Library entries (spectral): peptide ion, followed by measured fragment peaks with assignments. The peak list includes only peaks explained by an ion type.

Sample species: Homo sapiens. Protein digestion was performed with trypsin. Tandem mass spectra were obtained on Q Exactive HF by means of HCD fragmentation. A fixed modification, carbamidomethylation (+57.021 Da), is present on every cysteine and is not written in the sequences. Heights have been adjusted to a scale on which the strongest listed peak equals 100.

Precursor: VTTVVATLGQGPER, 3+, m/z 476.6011
ion 101.07: 18.4 [Imm-Q]
ion 102.06: 37.7 [Imm-E]
ion 173.13: 71.0 [a2]
ion 175.12: 76.8 [y1]
ion 183.11: 18.5 [b2-H2O]
ion 201.12: 42.5 [b2]
ion 284.16: 21.9 [b3-H2O]
ion 284.65: 10.9 [y5-H2O++]
ion 302.17: 8.6 [b3]
ion 383.23: 13.3 [b4-H2O]
ion 384.19: 6.3 [y3-NH3]
ion 401.22: 13.6 [y3]
ion 441.21: 7.2 [y4-NH3]
ion 458.24: 65.8 [y4]
ion 569.27: 9.8 [y5-NH3]
ion 586.29: 22.0 [y5]
ion 626.29: 15.5 [y6-NH3]
ion 643.32: 100.0 [y6]
ion 654.39: 9.7 [b7-H2O]
ion 756.40: 21.9 [y7]
ion 857.45: 14.2 [y8]
ion 928.49: 16.6 [y9]
Match confidence: confident, 99%

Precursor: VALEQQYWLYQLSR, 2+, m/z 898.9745
ion 101.07: 22.9 [Imm-Q]
ion 102.06: 13.1 [Imm-E]
ion 136.08: 31.7 [Imm-Y]
ion 143.12: 18.5 [a2]
ion 171.11: 55.9 [b2]
ion 175.12: 35.5 [y1]
ion 262.15: 29.8 [y2]
ion 284.20: 28.5 [b3]
ion 368.16: 12.1 [internal EQQ-H2O]
ion 371.19: 13.5 [internal LEQ]
ion 375.24: 18.5 [y3]
ion 386.17: 10.0 [internal EQQ]
ion 413.24: 17.6 [b4]
ion 442.23: 9.4 [internal ALEQ]
ion 503.30: 35.1 [y4]
ion 666.36: 60.9 [y5]
ion 683.85: 11.0 [y10-H2O++]
ion 779.44: 54.4 [y6]
ion 832.42: 9.0 [b7]
ion 965.52: 100.0 [y7]
ion 1000.50: 8.6 [b8-H2O]
ion 1128.58: 97.0 [y8]
ion 1239.60: 8.4 [y9-NH3]
ion 1256.64: 58.8 [y9]
ion 1367.67: 15.0 [y10-NH3]
ion 1384.70: 46.5 [y10]
ion 1513.74: 36.1 [y11]
Match confidence: confident, 99%